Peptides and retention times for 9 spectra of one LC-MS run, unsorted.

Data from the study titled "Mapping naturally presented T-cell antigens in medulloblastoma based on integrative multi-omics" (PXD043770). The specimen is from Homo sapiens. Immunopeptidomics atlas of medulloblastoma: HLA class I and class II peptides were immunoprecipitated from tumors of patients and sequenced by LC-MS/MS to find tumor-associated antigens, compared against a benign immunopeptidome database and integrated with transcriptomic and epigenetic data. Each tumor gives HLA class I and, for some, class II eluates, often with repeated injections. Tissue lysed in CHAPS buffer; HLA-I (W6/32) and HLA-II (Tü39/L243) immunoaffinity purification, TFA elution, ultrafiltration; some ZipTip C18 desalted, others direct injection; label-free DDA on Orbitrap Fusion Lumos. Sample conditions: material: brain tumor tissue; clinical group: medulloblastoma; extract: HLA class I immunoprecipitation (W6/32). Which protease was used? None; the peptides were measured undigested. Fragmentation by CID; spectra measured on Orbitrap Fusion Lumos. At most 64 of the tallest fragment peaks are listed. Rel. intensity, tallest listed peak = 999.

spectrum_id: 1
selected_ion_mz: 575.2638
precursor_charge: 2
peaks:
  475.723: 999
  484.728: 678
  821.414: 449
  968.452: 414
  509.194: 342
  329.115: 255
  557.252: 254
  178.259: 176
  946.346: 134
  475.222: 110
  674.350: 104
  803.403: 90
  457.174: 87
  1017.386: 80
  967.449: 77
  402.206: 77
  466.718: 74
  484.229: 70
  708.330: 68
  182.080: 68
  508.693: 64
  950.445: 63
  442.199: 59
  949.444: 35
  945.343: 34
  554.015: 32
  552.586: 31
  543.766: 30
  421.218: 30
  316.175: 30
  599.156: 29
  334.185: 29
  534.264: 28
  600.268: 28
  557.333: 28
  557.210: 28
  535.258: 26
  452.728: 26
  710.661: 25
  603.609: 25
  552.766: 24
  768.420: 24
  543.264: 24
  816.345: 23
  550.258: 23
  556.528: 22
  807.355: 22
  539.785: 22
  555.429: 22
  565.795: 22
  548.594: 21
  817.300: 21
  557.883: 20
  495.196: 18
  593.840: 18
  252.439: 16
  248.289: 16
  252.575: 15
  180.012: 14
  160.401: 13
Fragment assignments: y1 +Y (182.080), y2 +M[Oxidation] (329.115), y3 +L (442.199), y5 +GT (600.268), y7 +SE (816.345), b3 +HPV (334.185), b4 +S (421.218), b5 +E (550.258), b7 +GT (708.330), b8 +L (821.414), b9 +M[Oxidation] (968.452), b9²⁺ (484.728), b3-H2O (316.175), b8-H2O (803.403), b8-H2O²⁺ (402.206), b9-H2O (950.445), b9-H2O²⁺ (475.723), precursor-CH4SO²⁺ (543.264), precursor-CH4SO²⁺+i (543.766)
Best hit: HPVSEGTLM[Oxidation]Y
Assignment confidence: almost certain
Also possible: -
Elution time: 41.9 minutes

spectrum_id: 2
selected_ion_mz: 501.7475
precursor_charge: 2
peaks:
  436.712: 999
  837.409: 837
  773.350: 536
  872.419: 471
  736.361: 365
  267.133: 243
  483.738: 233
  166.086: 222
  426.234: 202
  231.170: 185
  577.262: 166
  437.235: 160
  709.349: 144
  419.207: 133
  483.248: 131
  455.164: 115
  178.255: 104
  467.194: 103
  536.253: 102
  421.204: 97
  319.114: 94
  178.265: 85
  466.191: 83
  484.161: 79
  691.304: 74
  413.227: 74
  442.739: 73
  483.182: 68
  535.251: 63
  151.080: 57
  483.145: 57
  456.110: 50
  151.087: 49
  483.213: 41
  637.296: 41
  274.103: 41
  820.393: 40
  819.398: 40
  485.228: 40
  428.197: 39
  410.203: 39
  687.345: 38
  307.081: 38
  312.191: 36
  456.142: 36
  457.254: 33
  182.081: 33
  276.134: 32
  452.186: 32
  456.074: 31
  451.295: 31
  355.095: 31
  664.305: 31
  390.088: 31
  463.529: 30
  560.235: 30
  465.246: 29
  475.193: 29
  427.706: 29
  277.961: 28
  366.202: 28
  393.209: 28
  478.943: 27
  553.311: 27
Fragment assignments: y1 +F (166.086), y5 (577.262), y6 +N (691.304), b3 +LPT (312.191), b4 +N (426.234), b7 +PGE (709.349), b8 +Q (837.409), y2-H2O (276.134), y5-NH3 (560.235), b8-H2O (819.398), int. PTNP (410.203)
Best hit: LPTNPGEQF
Assignment confidence: almost certain
Also possible: -
Elution time: 54.8 minutes

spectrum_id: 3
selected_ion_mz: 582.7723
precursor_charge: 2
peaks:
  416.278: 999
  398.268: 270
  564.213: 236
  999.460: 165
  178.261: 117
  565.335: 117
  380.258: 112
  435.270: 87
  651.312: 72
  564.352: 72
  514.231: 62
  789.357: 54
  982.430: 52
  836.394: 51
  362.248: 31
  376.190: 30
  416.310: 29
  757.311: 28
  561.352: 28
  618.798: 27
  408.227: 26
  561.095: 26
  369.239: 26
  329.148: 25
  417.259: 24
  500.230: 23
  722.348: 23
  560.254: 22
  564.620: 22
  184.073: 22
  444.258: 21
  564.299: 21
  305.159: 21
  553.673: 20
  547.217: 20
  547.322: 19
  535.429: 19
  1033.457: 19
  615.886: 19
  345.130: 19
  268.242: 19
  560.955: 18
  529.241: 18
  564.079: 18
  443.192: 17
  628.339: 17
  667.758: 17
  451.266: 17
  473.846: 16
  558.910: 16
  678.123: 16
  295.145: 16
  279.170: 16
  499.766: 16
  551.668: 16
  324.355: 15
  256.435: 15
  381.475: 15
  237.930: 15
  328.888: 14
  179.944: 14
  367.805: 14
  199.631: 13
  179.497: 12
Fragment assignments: y2 +YF (329.148), y3 +N (443.192), y4 +A (514.231), y6 +DQ (757.311), b2 +FF (295.145), b3 +I (408.227), b5 +DQ (651.312), b6 +A (722.348), b7 +N (836.394), b8 +Y (999.460), b8-NH3 (982.430)
Best hit: FFIDQANYF
Assignment confidence: almost certain
Also possible: -
Elution time: 86.5 minutes

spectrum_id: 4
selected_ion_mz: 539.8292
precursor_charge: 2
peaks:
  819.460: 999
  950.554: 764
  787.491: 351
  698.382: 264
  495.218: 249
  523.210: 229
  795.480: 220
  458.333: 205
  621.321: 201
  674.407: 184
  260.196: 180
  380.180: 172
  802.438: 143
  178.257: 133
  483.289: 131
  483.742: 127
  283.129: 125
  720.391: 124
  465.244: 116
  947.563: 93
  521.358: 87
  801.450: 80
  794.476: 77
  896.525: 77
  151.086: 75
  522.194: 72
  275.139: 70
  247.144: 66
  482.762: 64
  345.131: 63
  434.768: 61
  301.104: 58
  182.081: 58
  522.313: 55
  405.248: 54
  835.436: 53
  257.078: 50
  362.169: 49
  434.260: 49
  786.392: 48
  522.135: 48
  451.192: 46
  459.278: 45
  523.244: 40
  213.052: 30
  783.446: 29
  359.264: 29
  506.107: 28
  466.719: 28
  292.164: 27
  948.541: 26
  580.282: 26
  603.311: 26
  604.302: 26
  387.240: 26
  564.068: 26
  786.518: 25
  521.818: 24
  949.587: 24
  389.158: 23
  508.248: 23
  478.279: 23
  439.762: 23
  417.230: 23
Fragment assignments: y2 +KL (260.196), y3 +V (359.264), y4 +V (458.333), y6 +TD (674.407), y7 +I (787.491), y8 +Y (950.554), b2 +KY (292.164), b3 +I (405.248), b5 +TD (621.321), b6 +V (720.391), b7 +V (819.460), b8 +K (947.563), b2-NH3 (275.139), b3-H2O (387.240), b5-H2O (603.311), b5-NH3 (604.302), b7-H2O (801.450), b7-NH3 (802.438)
Best hit: KYITDVVKL
Assignment confidence: almost certain
Also possible: -
Elution time: 54.8 minutes

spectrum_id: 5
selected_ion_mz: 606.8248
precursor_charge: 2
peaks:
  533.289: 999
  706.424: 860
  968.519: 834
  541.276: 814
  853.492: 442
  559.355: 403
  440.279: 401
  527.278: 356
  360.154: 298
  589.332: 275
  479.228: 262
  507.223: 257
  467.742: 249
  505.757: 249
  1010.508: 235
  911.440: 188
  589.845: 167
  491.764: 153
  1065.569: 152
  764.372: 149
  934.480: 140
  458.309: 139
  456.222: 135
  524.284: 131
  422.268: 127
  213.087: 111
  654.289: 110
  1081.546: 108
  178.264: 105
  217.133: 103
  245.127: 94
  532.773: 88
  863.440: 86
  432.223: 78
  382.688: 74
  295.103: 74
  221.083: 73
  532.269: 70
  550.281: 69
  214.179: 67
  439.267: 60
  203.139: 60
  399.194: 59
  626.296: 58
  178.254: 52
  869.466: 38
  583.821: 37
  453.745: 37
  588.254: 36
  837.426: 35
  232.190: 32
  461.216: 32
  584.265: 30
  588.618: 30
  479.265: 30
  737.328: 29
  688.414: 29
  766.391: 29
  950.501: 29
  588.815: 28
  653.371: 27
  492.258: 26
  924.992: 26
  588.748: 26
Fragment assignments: y2 +AL (203.139), y4 +RV (458.309), y5 +T (559.355), y6 +F (706.424), y7 +F (853.492), y8 +D (968.519), y9 +P (1065.569), y9²⁺ (533.289), b2 +FP (245.127), b3 +D (360.154), b4 +F (507.223), b5 +F (654.289), b7 +TR (911.440), b7²⁺ (456.222), b8 +V (1010.508), b8²⁺ (505.757), b9 +A (1081.546), b9²⁺ (541.276), y6-H2O (688.414), y8-H2O (950.501), y9-H2O²⁺ (524.284), b6-H2O (737.328), b9-H2O²⁺ (532.269), a2 (217.133), a4 (479.228), a5 (626.296), int. PD (213.087), int. PDFFTR (764.372), b9-H2O²⁺+i (532.773)
Best hit: FPDFFTRVAL
Assignment confidence: almost certain
Also possible: -
Elution time: 87.0 minutes

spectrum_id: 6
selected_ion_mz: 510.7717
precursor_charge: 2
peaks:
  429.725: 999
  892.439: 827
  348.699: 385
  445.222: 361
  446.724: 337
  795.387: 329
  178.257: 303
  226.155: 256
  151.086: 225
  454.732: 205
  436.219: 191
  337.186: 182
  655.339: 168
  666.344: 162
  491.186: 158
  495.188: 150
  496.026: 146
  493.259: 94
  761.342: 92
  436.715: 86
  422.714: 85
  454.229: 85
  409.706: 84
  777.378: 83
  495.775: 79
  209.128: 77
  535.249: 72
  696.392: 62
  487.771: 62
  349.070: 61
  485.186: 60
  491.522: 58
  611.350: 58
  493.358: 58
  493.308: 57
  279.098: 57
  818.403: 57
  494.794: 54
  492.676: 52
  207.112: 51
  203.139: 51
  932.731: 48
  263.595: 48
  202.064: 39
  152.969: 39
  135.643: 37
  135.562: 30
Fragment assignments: y2 +AL (203.139), y6 (666.344), y7 +E (795.387), y8 +P (892.439), y8²⁺ (446.724), b2 +KP (226.155), b6 (655.339), b7 +Y (818.403), b7²⁺ (409.706), b8²⁺ +A (445.222), y7-H2O (777.378), b2-NH3 (209.128), b3-H2O (337.186), b8-H2O²⁺ (436.219), b8-NH3²⁺ (436.715), int. DY (279.098)
Best hit: KPEGKDYAL
Assignment confidence: almost certain
Also possible: -
Elution time: 26.9 minutes

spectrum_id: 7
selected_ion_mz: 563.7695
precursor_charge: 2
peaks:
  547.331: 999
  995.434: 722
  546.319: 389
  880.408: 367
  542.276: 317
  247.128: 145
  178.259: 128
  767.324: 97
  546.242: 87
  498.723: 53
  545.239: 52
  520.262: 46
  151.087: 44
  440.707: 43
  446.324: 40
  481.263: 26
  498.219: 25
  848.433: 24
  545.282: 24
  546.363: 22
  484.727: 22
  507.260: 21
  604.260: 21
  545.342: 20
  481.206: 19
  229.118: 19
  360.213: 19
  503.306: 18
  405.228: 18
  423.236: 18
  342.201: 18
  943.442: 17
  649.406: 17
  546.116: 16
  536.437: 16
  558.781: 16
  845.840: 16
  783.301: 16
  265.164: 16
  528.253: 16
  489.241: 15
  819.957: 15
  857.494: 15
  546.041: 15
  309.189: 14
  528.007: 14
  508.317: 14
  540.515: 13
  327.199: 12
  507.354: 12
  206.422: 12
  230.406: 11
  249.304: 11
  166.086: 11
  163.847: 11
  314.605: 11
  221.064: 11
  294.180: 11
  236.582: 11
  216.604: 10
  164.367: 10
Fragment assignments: y2 +DL (247.128), y3 +L (360.213), b5 (604.260), b6 +Y (767.324), b7 +L (880.408), b8 +D (995.434), y2-H2O (229.118), y3-H2O (342.201)
Best hit: YPVEDYLDL
Assignment confidence: almost certain
Also possible: -
Elution time: 82.6 minutes

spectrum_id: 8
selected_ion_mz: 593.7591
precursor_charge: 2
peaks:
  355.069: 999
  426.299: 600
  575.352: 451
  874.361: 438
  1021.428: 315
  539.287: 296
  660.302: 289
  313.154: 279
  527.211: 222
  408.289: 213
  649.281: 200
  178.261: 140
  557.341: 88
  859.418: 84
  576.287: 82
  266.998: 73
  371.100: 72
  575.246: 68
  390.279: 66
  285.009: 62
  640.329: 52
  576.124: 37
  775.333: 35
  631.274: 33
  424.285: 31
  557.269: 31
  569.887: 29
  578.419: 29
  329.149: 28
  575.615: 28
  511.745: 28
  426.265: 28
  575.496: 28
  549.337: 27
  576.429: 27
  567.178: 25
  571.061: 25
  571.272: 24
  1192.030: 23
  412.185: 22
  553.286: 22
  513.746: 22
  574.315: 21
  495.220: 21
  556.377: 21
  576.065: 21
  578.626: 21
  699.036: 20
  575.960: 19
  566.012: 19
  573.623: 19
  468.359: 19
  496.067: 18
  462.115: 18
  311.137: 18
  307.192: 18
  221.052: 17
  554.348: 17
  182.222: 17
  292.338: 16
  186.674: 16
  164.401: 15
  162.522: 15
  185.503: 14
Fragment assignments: y2 +FF (313.154), y5 +PSY (660.302), y6 +D (775.333), b2 +FY (311.137), b3 +T (412.185), b4 +D (527.211), b7 +PSY (874.361), b8 +F (1021.428), int. PSYF (495.220)
Best hit: FYTDPSYFF
Assignment confidence: almost certain
Also possible: -
Elution time: 90.0 minutes

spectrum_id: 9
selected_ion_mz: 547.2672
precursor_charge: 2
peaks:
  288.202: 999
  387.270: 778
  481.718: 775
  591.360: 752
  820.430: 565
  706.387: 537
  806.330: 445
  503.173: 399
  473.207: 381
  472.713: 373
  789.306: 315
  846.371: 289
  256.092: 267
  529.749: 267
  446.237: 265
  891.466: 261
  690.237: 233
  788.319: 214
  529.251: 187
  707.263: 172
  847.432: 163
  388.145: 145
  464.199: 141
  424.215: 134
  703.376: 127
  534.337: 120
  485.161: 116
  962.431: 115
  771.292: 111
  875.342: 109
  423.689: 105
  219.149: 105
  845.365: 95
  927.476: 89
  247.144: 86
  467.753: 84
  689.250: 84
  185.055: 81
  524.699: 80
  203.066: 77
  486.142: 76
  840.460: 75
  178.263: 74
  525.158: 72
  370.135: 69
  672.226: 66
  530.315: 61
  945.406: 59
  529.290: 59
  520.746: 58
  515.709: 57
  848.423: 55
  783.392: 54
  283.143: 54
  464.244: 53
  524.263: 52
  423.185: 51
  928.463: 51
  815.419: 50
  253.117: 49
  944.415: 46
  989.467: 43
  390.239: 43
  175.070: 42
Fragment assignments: y2 +RL (288.202), y3 +V (387.270), y4 +F (534.337), y5 +G (591.360), y6 +D (706.387), y7 +N (820.430), y8 +A (891.466), y8²⁺ (446.237), b2 +DS (203.066), b4 +AN (388.145), b5 +D (503.173), b7 +GF (707.263), b8 +V (806.330), b9 +R (962.431), b9²⁺ (481.718), b2-H2O (185.055), b3-H2O (256.092), b4-H2O (370.135), b5-H2O (485.161), b5-NH3 (486.142), b7-H2O (689.250), b7-NH3 (690.237), b8-H2O (788.319), b8-NH3 (789.306), b9-H2O (944.415), b9-NH3 (945.406), b9-H2O²⁺ (472.713), b9-NH3²⁺ (473.207), a2 (175.070), int. FV-CO (219.149), int. FV (247.144)
Best hit: DSANDGFVRL
Assignment confidence: almost certain
Also possible: -
Elution time: 57.2 minutes